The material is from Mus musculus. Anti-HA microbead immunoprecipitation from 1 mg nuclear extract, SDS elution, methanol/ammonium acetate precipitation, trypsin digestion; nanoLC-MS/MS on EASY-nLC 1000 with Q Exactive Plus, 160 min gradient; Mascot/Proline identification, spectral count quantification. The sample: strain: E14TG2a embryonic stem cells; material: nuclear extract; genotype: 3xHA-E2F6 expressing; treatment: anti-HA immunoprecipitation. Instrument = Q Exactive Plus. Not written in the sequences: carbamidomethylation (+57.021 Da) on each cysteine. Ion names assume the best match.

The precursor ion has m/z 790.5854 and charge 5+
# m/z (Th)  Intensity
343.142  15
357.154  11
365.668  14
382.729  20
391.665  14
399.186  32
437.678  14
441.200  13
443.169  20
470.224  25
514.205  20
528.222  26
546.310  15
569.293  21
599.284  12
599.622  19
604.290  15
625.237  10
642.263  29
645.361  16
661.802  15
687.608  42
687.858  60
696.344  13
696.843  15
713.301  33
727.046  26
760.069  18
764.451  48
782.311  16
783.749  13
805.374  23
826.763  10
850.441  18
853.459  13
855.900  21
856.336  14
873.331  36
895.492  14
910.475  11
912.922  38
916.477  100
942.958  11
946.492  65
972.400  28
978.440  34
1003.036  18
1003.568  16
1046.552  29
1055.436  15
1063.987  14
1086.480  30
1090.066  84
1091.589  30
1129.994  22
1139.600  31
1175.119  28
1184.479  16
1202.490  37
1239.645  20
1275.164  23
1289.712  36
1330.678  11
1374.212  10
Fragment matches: y6 (764.451), y6++ (382.729), y7 +M (895.492), y9++ +PV (546.310), y11 +PT (1289.712), y11++ (645.361), y15++ (853.459), y17++ +GE (946.492), y18++ +I (1003.036), y19++ +S (1046.552), y20++ +S (1090.066), y20+++ (727.046), y21++ +V (1139.600), y21+++ (760.069), y22++ +A (1175.119), y22+++ (783.749), y23++ +E (1239.645), y23+++ (826.763), y24++ +A (1275.164), y24+++ (850.441), y26++ +PT (1374.212), y26+++ (916.477), b5 (514.205), b6 +Q (642.263), b7 +A (713.301), b8 +C (873.331), b9 +V (972.400), b11 +TE (1202.490), b6-NH3 (625.237), b10-H2O (1055.436), b11-H2O (1184.479), int(EPTA) (399.186), int(PCGQ) (443.169), int(PTAEA) (470.224), int(PTAEAV) (569.293)
Interpretation: QAPCGQACVTEPTAEAVSSIGENSSKPTPVMPIHNKR
Certainty: 0.99
Elemental formula: C164H270N50O57S3
Calculated mass: 3947.8928 Da
Intensity explained: 62%
Neutral mass: 3947.891 Da